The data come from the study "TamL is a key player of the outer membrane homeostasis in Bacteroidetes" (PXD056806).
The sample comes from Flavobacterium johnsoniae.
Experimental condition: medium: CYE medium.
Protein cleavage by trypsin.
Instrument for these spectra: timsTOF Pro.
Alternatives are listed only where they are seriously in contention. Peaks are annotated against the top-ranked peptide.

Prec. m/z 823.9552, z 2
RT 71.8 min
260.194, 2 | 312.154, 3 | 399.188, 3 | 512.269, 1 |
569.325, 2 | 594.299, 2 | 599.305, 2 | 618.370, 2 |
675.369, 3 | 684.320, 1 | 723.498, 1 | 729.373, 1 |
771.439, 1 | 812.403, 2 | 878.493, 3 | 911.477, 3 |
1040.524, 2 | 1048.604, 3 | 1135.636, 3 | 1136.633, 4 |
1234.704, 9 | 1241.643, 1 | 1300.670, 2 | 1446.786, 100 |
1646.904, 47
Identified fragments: 260.194 = y2 | 312.154 = int. PDV | 399.188 = int. PDVS | 512.269 = b5 | 599.305 = b6 | 675.369 = y12++ | 771.439 = y14-H2O++ | 878.493 = y7 | 1048.604 = y9 | 1135.636 = y10 | 1136.633 = y10 iso1 | 1234.704 = y11 | 1446.786 = y13 | 1646.904 = precursor
ID: SIPDVSGLDKVEFLK (prob. 99%)
PTMs: none; Elemental formula: C75H123N17O24; Theoretical neutral mass: 1645.8927 Da; Error: +1.9 ppm; Share of listed intensity explained: 91%; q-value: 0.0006; Precursor neutral mass: 1645.896 Da; Cleavage: one end was not made by the enzyme